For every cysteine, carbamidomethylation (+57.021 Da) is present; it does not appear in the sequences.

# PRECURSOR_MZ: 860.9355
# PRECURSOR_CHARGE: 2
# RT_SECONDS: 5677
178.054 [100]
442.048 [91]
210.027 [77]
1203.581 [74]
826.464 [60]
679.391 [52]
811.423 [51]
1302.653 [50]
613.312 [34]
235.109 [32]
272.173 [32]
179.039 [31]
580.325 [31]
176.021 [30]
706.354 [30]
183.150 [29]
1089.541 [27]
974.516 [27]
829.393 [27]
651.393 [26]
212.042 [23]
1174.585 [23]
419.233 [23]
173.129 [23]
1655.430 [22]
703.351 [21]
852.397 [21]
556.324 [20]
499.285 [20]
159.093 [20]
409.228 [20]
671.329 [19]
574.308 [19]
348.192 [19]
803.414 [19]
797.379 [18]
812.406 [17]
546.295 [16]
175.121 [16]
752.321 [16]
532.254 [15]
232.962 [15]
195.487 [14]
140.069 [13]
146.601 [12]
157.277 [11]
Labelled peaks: 175.12 is y1, 235.11 is b2, 348.19 is b3, 419.23 is b4, 574.31 is y4, 703.35 is y5, 974.52 is y8, 1089.54 is y9, 1203.58 is y10, 1302.65 is y11
Interpretation: YAIAVNDLGTEYVHR
Probability: 99%
PTMs: none
Theoretical neutral mass: 1719.8580 Da
Bonds covered: 9 of 14

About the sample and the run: The sample derives from Homo sapiens. Enzyme used for proteolysis: trypsin. Fragmentation type: HCD.